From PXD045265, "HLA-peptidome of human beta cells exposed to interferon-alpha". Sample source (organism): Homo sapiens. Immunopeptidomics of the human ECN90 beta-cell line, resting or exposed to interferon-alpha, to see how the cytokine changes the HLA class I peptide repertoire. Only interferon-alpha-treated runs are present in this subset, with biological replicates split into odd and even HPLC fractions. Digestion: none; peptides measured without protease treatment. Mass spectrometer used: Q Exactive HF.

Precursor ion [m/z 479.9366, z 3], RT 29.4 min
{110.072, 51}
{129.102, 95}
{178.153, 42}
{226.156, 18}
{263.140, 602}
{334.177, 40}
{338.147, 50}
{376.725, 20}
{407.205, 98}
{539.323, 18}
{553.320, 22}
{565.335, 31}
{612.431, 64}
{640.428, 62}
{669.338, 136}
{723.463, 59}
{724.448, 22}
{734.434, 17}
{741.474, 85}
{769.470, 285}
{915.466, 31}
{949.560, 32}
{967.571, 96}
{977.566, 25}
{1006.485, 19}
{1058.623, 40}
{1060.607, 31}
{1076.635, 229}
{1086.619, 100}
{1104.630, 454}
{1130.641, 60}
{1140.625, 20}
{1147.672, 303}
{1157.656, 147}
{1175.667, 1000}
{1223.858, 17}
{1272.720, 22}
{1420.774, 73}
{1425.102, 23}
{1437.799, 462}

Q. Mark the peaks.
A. y2 = 263.140; y3 = 334.177; y6 = 669.338; b5 = 640.428; b6 = 769.470; b8 = 967.571; b9 = 1104.630; b10 = 1175.667; b11 = 1272.720; b6-NH3^2 = 376.725; b8-H2O = 949.560; b9-H2O = 1086.619; b10-H2O = 1157.656; a5 = 612.431; a6 = 741.474; a9 = 1076.635; a10 = 1147.672; prec = 1437.799; PTHA internal = 407.205; imm(H) = 110.072

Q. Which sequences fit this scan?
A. KRKNIEPTHAPF (0.99)

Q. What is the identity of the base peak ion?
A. m/z 1175.667 is assigned as b10, that is, the first 10 residues (KRKNIEPTHA), charge 1+.